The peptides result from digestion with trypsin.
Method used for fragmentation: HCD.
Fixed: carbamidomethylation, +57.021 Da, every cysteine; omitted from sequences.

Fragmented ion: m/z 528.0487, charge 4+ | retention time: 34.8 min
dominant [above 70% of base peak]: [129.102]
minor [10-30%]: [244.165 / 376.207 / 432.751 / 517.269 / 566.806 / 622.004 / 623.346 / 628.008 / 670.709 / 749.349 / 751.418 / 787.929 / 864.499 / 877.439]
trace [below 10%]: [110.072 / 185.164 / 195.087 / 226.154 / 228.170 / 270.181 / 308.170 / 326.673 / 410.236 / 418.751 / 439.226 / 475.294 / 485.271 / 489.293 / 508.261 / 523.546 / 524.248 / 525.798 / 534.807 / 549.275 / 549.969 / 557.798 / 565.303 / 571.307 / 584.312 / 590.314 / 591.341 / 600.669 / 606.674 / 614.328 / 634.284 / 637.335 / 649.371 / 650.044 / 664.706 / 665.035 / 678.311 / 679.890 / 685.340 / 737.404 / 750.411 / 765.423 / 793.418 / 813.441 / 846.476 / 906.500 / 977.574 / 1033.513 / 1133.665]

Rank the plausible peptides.
VKLGHTDILVGVKAEM[+15.9949]GTPK
Match confidence: 99%
Next best: none close

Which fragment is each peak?
imm. H 110.072, y1-H2O 129.102, internal-GH 195.087, y2-H2O 226.154, b2 228.170, y2 244.165, internal-LVG 270.181, internal-LGH 308.170, b7²⁺ 376.207, b8²⁺ 432.751, y8²⁺ 439.226, y5-CH4SO 485.271, b9²⁺ 489.293, y10-H2O²⁺ 508.261, y10²⁺ 517.269, prec-H2O⁴⁺ 523.546, y11-CH4SO²⁺ 534.807, y5 549.275, y11-H2O²⁺ 557.798, y11²⁺ 566.806, y16³⁺ 571.307, y17³⁺ 590.314, y12²⁺ 623.346, y18³⁺ 628.008, y19³⁺ 670.709, y6 678.311, y13²⁺ 679.890, y14²⁺ 737.404, y7 749.349, b7 751.418, y15²⁺ 787.929, y8-CH4SO 813.441, b8-H2O 846.476, b8 864.499, y8 877.439, b9 977.574, b11 1133.665